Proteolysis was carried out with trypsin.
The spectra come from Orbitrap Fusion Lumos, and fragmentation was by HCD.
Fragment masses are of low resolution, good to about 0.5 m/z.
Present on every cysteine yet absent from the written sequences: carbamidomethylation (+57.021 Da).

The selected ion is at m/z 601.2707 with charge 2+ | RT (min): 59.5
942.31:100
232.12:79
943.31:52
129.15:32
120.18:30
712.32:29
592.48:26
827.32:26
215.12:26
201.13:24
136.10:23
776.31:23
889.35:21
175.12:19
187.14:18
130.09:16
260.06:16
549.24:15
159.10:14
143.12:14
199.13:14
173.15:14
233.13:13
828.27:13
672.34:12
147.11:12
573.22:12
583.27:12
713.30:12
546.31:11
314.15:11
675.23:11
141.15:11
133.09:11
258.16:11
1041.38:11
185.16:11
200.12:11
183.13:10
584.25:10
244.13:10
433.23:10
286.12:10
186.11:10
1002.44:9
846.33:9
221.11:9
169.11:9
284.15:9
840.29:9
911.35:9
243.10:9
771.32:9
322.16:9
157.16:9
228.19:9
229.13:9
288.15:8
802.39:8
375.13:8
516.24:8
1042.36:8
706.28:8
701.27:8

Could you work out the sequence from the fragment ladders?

From precursor m/z 601.2707 and charge 2+, the neutral mass comes to 1200.527 Da.

y series read C-terminus first; origin at water plus a proton (19.018):
y1 175.12: +156.10 = R
y2 322.16: +147.04 = F
y4 549.24: +227.08 = tentatively A + R, or K/Q + V, or L/I + N, order unknown
y5 712.32: +163.08 = Y
y6 827.32: +115.00 = D
y7 942.31: +114.99 = D
y8 1041.38: +99.07 = V
Delta mass, final y ion to intact peptide (MH+): 160.15 = C(+57.02)

b ladder from the N-terminus, baseline proton = 1.007:
b2 260.06: +259.05 = tentatively C(+57.02) + V, or K/Q + M, order unknown
b3 375.13: +115.07 = D

These steps get as far as CVDDY[227.08 Da]FR, leaving the gaps open.

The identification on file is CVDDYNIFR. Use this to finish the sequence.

227.08 Da is NI, whose residues add up to 227.127.
The peptide's calculated mass is 1200.523 Da.

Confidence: near certain, 99%
Peak assignments: y1 +R = 175.12, y2 +F = 322.16, y4 +NI = 549.24, y5 +Y = 712.32, y6 +D = 827.32, y7 +D = 942.31, y8 +V = 1041.38, b2 +CV = 260.06, b3 +D = 375.13, a2 = 232.12, prec-H2O 2+ = 592.48, imm. F = 120.18, imm. Y = 136.10, y5 iso1 = 713.30, y6 iso1 = 828.27, y7 iso1 = 943.31, y8 iso1 = 1042.36